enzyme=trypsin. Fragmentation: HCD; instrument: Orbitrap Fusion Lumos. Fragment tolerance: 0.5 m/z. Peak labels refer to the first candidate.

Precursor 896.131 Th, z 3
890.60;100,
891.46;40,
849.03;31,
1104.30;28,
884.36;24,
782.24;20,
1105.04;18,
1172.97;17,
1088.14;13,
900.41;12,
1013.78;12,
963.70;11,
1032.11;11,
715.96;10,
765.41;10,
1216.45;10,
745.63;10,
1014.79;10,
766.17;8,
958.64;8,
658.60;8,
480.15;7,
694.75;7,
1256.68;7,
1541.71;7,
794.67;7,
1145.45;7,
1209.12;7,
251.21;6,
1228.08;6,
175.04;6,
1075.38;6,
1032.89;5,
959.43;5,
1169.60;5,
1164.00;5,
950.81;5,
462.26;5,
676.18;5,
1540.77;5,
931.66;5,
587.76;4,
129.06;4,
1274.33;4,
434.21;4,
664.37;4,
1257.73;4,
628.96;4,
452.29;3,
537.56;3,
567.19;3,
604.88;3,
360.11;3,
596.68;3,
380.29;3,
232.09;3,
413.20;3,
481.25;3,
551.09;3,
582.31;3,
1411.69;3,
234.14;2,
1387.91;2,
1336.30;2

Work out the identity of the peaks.
175.04: y1 +R
232.09: y2 +G
360.11: y3 +Q
900.41: y8
628.96: y11(2+) +VEK
963.70: y16(2+)
1032.11: y17(2+) +H
1075.38: y18(2+) +S
1104.30: y19(2+) +G
1172.97: y20(2+) +H
782.24: y20(3+)
1216.45: y21(2+) +S
849.03: y22(3+) +L
480.15: b5
715.96: b13(2+)
765.41: b14(2+) +V
958.64: b17(2+) +EKE
1228.08: b22(2+)
462.26: b5-H2O
481.25: b5 13C

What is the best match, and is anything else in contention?
AALSHGSHQQRQEVEKELNALQGR
P(correct): 99%

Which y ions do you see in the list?
y1, y2, y3, y8, y11, y16, y17, y18, y19, y20, y21 and y22.

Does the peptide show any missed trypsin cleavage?
The chain stayed uncut after R11 and K16, which makes 2.